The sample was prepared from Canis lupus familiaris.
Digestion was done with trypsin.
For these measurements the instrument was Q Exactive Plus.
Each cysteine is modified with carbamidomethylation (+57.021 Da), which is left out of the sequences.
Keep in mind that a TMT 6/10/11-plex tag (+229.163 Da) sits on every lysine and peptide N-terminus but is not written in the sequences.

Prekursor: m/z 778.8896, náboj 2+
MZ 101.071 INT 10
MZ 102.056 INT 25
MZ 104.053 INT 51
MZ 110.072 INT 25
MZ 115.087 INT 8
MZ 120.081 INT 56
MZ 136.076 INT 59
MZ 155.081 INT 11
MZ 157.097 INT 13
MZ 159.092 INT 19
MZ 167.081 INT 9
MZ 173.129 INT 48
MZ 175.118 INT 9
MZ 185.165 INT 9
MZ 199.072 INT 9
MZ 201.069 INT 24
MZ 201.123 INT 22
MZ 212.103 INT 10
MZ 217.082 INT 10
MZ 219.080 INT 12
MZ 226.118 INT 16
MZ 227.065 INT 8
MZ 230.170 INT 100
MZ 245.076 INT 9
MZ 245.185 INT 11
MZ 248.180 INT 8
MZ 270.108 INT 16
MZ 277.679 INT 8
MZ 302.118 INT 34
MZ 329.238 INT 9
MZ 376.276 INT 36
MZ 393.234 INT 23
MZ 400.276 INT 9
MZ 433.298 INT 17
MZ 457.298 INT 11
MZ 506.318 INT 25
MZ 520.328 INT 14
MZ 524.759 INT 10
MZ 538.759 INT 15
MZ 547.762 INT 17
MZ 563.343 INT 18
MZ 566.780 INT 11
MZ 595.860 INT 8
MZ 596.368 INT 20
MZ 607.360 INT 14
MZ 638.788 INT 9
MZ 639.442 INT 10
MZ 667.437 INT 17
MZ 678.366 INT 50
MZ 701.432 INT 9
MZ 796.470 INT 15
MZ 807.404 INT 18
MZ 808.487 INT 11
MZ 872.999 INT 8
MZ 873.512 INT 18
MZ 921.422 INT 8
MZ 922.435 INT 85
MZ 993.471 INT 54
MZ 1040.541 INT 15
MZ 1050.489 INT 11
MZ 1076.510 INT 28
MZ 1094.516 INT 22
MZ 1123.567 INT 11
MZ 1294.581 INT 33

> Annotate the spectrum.
y2 245.185, b1 393.234, b2 506.318, b3 563.343, b4 678.366, b5 807.404, b6 922.435, b7 993.471, b8 1094.516, b8-H2O 1076.510, b10-H2O 1294.581, imm(E) 102.056, imm(M) 104.053, imm(Y) 136.076, whole tag 230.170

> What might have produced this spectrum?
YLGDEDATMSIL
Match probability: 0.99

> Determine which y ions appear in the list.
y2.

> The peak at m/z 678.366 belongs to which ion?
That's b4 at m/z 678.366, in other words the first 4 residues (YLGD), charge 1+.